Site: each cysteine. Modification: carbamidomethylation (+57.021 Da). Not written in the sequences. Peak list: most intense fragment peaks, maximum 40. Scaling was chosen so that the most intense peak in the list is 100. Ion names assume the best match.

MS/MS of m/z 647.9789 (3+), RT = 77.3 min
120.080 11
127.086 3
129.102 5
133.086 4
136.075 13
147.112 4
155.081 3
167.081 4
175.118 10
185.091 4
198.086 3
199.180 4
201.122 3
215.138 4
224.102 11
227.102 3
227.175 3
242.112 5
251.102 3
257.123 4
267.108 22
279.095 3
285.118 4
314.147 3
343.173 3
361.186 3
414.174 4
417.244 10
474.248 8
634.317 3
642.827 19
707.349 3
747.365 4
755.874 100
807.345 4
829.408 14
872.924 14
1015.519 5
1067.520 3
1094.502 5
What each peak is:
175.118: y1
417.244: y3
642.827: y10^2
707.349: y11^2
755.874: y12^2
829.408: y13^2
872.924: y14^2
198.086: b2
285.118: b3
634.317: y10-NH3^2
747.365: y12-NH3^2
267.108: b3-H2O
414.174: b4-H2O
257.123: a3
167.081: int PS-H2O
185.091: int PS
227.102: int PE
120.080: Imm-F
Sequence: [Carbamyl]-GPSFPEPLREEQDLER
Confidence: 0.90
Molecular formula: C83H128N24O30; Mass error: -4.1 ppm; Organism: Homo sapiens; Precursor neutral mass: 1940.915 Da; Order not shown by the fragments: G1-P2, P7-D13, L14-E15

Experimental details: Sample origin: Homo sapiens. Conditions of this sample: run type: fraction series; strain: HEK293; material: cells; dose: 1 mg peptide; fraction: 01. Protease used: trypsin. Fragment ions were generated by HCD.